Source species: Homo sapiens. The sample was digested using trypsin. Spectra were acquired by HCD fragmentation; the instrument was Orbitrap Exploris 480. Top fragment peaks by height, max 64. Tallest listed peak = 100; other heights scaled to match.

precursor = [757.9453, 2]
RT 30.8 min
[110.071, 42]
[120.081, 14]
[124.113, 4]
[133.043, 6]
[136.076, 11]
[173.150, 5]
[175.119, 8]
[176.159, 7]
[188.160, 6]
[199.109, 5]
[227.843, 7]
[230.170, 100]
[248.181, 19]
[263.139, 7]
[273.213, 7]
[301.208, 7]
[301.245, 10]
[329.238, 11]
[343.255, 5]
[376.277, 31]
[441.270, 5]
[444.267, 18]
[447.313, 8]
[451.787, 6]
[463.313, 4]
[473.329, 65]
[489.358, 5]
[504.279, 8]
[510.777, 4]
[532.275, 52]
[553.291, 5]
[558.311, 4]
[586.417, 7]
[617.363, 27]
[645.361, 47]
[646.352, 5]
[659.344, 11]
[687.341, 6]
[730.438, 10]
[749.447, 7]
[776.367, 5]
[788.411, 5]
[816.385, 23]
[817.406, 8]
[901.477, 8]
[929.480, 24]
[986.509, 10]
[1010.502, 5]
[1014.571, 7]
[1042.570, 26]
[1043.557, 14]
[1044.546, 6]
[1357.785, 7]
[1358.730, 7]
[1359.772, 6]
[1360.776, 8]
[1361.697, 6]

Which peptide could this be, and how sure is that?
[+229.1629]-VDNEELLPK[+229.1629]
Match confidence: 0.99

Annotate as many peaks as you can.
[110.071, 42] ?
[120.081, 14] ?
[124.113, 4] ?
[133.043, 6] ?
[136.076, 11] ?
[173.150, 5] ?
[175.119, 8] ?
[176.159, 7] ?
[188.160, 6] ?
[199.109, 5] ?
[227.843, 7] ?
[230.170, 100] intact tag
[248.181, 19] ?
[263.139, 7] ?
[273.213, 7] ?
[301.208, 7] ?
[301.245, 10] a1
[329.238, 11] b1
[343.255, 5] ?
[376.277, 31] y1
[441.270, 5] ?
[444.267, 18] b2
[447.313, 8] ?
[451.787, 6] ?
[463.313, 4] ?
[473.329, 65] y2
[489.358, 5] ?
[504.279, 8] ?
[510.777, 4] ?
[532.275, 52] ?
[553.291, 5] ?
[558.311, 4] b3
[586.417, 7] y3
[617.363, 27] ?
[645.361, 47] ?
[646.352, 5] ?
[659.344, 11] ?
[687.341, 6] b4
[730.438, 10] ?
[749.447, 7] ?
[776.367, 5] ?
[788.411, 5] ?
[816.385, 23] b5
[817.406, 8] ?
[901.477, 8] ?
[929.480, 24] b6
[986.509, 10] ?
[1010.502, 5] ?
[1014.571, 7] a7
[1042.570, 26] b7
[1043.557, 14] ?
[1044.546, 6] ?
[1357.785, 7] ?
[1358.730, 7] ?
[1359.772, 6] ?
[1360.776, 8] ?
[1361.697, 6] ?